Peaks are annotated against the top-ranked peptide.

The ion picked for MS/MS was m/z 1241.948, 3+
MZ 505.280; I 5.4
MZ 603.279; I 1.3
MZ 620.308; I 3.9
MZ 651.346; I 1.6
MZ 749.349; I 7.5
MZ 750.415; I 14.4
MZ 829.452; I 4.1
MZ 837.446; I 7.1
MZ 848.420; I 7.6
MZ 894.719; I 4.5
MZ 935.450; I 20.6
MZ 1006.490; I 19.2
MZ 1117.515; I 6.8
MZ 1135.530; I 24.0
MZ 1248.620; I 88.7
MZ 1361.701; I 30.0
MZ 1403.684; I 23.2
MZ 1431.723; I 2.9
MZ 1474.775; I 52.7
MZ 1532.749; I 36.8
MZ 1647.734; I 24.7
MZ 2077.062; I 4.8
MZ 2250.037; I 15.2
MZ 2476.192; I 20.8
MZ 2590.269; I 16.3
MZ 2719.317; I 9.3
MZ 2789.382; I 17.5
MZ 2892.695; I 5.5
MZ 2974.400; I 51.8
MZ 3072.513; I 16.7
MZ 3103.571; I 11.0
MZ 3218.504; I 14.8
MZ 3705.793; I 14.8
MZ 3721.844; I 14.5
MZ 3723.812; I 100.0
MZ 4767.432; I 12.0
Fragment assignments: 3723.81 [precursor+]; 1248.62 [y_11+]; 1474.78 [y_13+]; 2974.40 [y_26+]; 1361.70 [y_12+]; 1647.73 [b_15+]; 1135.53 [y_10+]; 1403.68 [b_13+]; 2476.19 [b_22+]; 935.45 [y_8+]; 1006.49 [y_9+]; 2789.38 [b_25+]; 2250.04 [b_20+]; 750.42 [b_7+]; 848.42 [y_7+]; 749.35 [y_6+]; 837.45 [b_8+]; 1117.52 [y_10-H2O+]; 505.28 [y_4+]; 2077.06 [y_18+]; 620.31 [y_5+]; 651.35 [b_6+]; 603.28 [y_5-NH3+]
Best match: AEILSHVSSTTNYEDLKDMDLIIEASVEDMNIK
Probability correct: 99%
Elemental formula: C159H259N39O59S2
Monoisotopic mass: 3722.7907 Da
Intensity explained: 77%
Backbone bonds with an ion: 15 of 32
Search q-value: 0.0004
Protein match: 3-hydroxybutyryl-CoA dehydrogenase (hbd, P45364)
Location: 62-94
Species: Clostridioides difficile
Residues the ladder does not order: A1-H6, S9-Y13, E14-D15, L16-D20, M30-K33

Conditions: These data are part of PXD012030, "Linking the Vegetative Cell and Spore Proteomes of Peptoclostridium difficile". This sample is of Clostridioides difficile 630 origin. The study compares the proteomes of Peptoclostridium difficile vegetative cells and spores. 15N-labelled vegetative cells are mixed with unlabelled spores for relative quantification of proteins shared or specific to each cell form. Sample conditions: strain: 630; method: 15N metabolic labelling; ZIC-HILIC fractionation; nanoLC FT-ICR MS/MS. Proteolysis was carried out with trypsin.